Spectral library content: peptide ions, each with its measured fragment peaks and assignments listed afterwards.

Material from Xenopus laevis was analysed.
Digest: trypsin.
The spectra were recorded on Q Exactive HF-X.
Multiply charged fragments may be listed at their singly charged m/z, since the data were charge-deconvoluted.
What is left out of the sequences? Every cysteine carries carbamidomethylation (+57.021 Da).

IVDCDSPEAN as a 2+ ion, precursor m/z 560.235
133.061 = 999 y1
187.071 = 225 y2-NH3
204.098 = 224 y2
110.071 = 214
185.165 = 186 a2
227.102 = 175 int. PE
301.638 = 166
298.139 = 154 int. PEA
276.065 = 145 int. DC
690.275 = 138 b6
129.102 = 126
478.122 = 112 int. DCDS
391.091 = 108 int. DCD
136.076 = 101
672.263 = 83 b6-H2O
430.192 = 79 y4
102.055 = 75 imm(E)
147.113 = 74
175.119 = 67
199.180 = 59
460.113 = 58
542.302 = 54
363.096 = 54 int. CDS
892.419 = 54
328.186 = 52 b3
603.245 = 50 b5
314.135 = 47 int. SPE
766.363 = 45
300.083 = 45
213.159 = 45 b2
201.123 = 43
159.076 = 43
130.086 = 43
195.088 = 42
199.107 = 41 int. PE-CO
401.213 = 41
413.165 = 41 y4-NH3
215.140 = 39
129.066 = 38
185.092 = 37 int. SP
262.151 = 36
916.366 = 36 b8
120.081 = 36
577.191 = 32
891.415 = 31
200.139 = 30
573.194 = 30
173.128 = 30
488.215 = 30 b4
253.093 = 29
367.161 = 28
663.367 = 27
186.087 = 26 y2-H2O
244.165 = 24
231.098 = 24
395.154 = 23
345.641 = 23
225.098 = 22
270.144 = 21
130.997 = 21
298.103 = 20
228.134 = 20
116.034 = 20 y1-NH3
981.459 = 19
P(correct): 99%

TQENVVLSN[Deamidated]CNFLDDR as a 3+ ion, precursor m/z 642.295
159.091 = 999
272.175 = 799
779.366 = 435 y6
572.266 = 407 b5
1107.450 = 397
1141.455 = 390 y9
120.081 = 385 imm(F)
255.149 = 382
290.145 = 365 y2
518.256 = 310 y4
130.065 = 247
175.119 = 231 y1
939.395 = 215 y7
961.380 = 213
170.060 = 211
1054.423 = 200 y8
444.201 = 196
665.323 = 183 y5
405.172 = 170 y3
187.086 = 164
230.113 = 162 b2
132.081 = 158
307.143 = 158
389.144 = 150
717.309 = 147
200.143 = 145
615.261 = 135
316.129 = 129
1237.498 = 128
1254.539 = 128 y10
518.188 = 126
473.198 = 123 b4
555.240 = 114 b5-NH3
716.314 = 112
671.337 = 105 b6
846.349 = 105
301.644 = 105
102.055 = 105 imm(E)
1090.428 = 103
960.383 = 100
227.154 = 94
343.161 = 84 int. ENV
133.043 = 81 imm(C(cam))
943.361 = 79
300.171 = 71
244.092 = 70
762.341 = 69 y6-NH3
203.066 = 69
129.103 = 68
845.356 = 64
119.081 = 62
141.102 = 61
1236.511 = 59
185.165 = 59
302.113 = 59
654.309 = 56 b6-NH3
359.155 = 54 b3
544.271 = 54 a5
110.071 = 52
144.080 = 51
1219.477 = 51
245.076 = 51
133.061 = 50
147.112 = 49
P(correct): 99%